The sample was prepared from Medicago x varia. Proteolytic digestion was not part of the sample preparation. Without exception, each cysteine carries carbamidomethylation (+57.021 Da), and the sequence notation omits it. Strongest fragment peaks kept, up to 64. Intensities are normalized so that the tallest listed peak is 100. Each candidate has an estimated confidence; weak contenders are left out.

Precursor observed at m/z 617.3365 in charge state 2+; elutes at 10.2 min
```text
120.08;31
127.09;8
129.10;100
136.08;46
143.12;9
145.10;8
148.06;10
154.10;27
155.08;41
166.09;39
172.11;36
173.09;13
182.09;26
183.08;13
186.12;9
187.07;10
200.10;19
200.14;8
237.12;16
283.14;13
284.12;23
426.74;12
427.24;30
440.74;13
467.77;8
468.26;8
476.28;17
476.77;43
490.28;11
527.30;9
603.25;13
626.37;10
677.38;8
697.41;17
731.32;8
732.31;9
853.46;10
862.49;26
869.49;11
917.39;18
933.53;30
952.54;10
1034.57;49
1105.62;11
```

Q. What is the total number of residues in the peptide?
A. Peptide length = 12 residues.

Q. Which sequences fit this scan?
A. QATAGKRNAVAF
Certainty: almost certain

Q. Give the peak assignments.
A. 120.08 -> F immonium, 145.10 -> internal AT-CO, 155.08 -> internal AT-H2O, 166.09 -> y1, 172.11 -> a2, 173.09 -> internal AT, 182.09 -> b2-H2O, 183.08 -> b2-NH3, 186.12 -> internal GK, 200.10 -> b2, 237.12 -> y2, 283.14 -> b3-H2O, 284.12 -> b3-NH3, 440.74 -> b9-H2O++, 490.28 -> b10-H2O++, 677.38 -> y6, 862.49 -> y8, 933.53 -> y9, 1034.57 -> y10, 1105.62 -> y11